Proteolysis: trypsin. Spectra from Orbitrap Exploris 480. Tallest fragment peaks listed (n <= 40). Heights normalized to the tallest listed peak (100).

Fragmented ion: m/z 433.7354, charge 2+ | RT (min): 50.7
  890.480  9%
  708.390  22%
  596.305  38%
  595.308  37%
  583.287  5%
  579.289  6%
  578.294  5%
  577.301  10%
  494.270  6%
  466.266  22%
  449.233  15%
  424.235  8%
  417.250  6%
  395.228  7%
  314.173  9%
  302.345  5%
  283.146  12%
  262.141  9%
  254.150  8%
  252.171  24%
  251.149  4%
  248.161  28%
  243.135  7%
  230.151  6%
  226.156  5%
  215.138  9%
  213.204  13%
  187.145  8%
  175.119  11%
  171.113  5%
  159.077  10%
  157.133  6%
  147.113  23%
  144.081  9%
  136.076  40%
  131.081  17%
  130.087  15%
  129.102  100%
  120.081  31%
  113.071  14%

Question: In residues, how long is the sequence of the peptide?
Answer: 8 residues in total.

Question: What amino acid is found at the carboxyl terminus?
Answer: Lysine, written K.

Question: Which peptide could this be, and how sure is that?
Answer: GTIEAFTK
Chance of being right: 0.98

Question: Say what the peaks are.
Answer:
129.10  y1-H2O
595.31  y5
120.08  imm(F)
248.16  y2
147.11  y1
466.27  y4
708.39  y6
131.08  a2
449.23  y4-NH3
130.09  y1-NH3
159.08  b2
577.30  y5-H2O
215.14  TI internal
314.17  IEA internal
254.15  b3-H2O
187.15  TI-CO internal
395.23  y3
243.14  IE internal
230.15  y2-H2O

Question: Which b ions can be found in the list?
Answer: b2.

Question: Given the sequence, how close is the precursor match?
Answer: Compared with the calculated m/z (433.7345), the error amounts to +2.0 ppm.